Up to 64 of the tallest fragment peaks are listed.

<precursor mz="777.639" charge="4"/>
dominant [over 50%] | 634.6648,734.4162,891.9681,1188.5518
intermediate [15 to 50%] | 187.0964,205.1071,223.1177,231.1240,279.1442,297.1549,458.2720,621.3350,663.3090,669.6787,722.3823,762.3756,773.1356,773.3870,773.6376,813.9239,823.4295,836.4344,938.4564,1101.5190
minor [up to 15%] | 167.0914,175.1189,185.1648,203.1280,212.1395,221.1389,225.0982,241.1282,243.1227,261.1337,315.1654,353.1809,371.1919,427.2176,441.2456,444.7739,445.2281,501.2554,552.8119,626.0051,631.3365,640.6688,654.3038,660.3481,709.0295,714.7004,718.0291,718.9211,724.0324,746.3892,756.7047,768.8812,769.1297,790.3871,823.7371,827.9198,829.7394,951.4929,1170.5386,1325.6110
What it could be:
1. VLSRYLRSEC[Carbamidomethyl]LNYKHSYDTTYPVSR: very strong, 99%
Molecular formula: C137H211N39O42S
Monoisotopic mass: 3106.5295 Da
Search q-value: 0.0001
From protein: Proteasome subunit alpha type-1 (Prosalpha6, P12881)
Precursor neutral mass: 3106.527 Da
Order not shown by the fragments: V1-R7, S8-E9, C10-N12, P22-S24
Labelled peaks: y1+ = 175.1189, y4+ = 458.2720, y5+ = 621.3350, y6+ = 722.3823, y7+ = 823.4295, y8+ = 938.4564, y9+ = 1101.5190, y10+ = 1188.5518, y11+ = 1325.6110, y11++ = 663.3090, b7++ = 444.7739, b9++ = 552.8119, b12++ = 746.3892, b13++ = 827.9198, b14++ = 891.9681, b15+++ = 640.6688, b16+++ = 669.6787, b17+++ = 724.0324, b18+++ = 762.3756, b20+++ = 829.7394, y4-NH3+ = 441.2456, y6-NH3++ = 353.1809, y10-H2O+ = 1170.5386, y11-H2O++ = 654.3038, b15-H2O++ = 951.4929, a2+ = 185.1648, p-H2O++++ = 773.1356, p-NH3++++ = 773.3870, int(HS) = 225.0982, p-NH3++++ isotope = 773.6376

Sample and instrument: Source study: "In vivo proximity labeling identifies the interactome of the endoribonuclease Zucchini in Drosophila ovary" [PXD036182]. The sample analysed here came from Drosophila melanogaster. Experimental condition: material: ovary; genotype: transgenic Zucchini-TurboID; treatment: bait: Zucchini-TurboID; extract: streptavidin-enriched biotinylated peptides. The peptides result from digestion with trypsin. Note that the data were acquired on Orbitrap Eclipse with HCD fragmentation.